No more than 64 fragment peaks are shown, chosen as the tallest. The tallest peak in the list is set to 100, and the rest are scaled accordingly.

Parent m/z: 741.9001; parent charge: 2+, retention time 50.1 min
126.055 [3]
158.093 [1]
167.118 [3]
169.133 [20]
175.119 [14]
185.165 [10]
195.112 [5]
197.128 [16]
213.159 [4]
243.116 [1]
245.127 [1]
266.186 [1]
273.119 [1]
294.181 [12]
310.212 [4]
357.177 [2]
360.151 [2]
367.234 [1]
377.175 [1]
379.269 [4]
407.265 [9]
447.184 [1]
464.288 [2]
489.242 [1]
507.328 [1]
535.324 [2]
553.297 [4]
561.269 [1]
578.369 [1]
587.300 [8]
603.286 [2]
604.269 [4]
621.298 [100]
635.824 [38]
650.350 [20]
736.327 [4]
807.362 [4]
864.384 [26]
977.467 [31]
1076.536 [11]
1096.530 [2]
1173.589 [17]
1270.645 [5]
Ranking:
#1 VIPPVLGADPFSDR (prob. 99%)
Elemental formula: C68H107N17O20
Theoretical neutral mass: 1481.7878 Da
Precursor mass error: -1.5 ppm
Share of listed intensity explained: 92%
Precursor neutral mass: 1481.786 Da
Order taken from the database: V1-I2, P10-F11, S12-D13
Fragment annotation: {"y1-NH3": 158.093, "PP-CO internal": 167.118, "PV-CO internal": 169.133, "y1": 175.119, "a2": 185.165, "PP internal": 195.112, "PV internal": 197.128, "b2": 213.159, "PF internal": 245.127, "y2-NH3": 273.119, "PPV internal": 294.181, "b3": 310.212, "LGAD internal": 357.177, "y3-NH3": 360.151, "PVLG internal": 367.234, "y3": 377.175, "a4": 379.269, "b4": 407.265, "DPFS internal": 447.184, "PPVLG internal": 464.288, "y9^2": 489.242, "PPVLGA internal": 535.324, "PVLGAD internal": 553.297, "y11^2": 587.300, "y5-H2O": 603.286, "y5-NH3": 604.269, "y5": 621.298, "y12^2": 635.824, "y6": 736.327, "y7": 807.362, "y8": 864.384, "y9": 977.467, "y10": 1076.536, "y11": 1173.589, "y12": 1270.645}

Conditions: Sample details: run type: standard. The experiment used HCD for fragmentation. Sample: chemically synthesised peptides.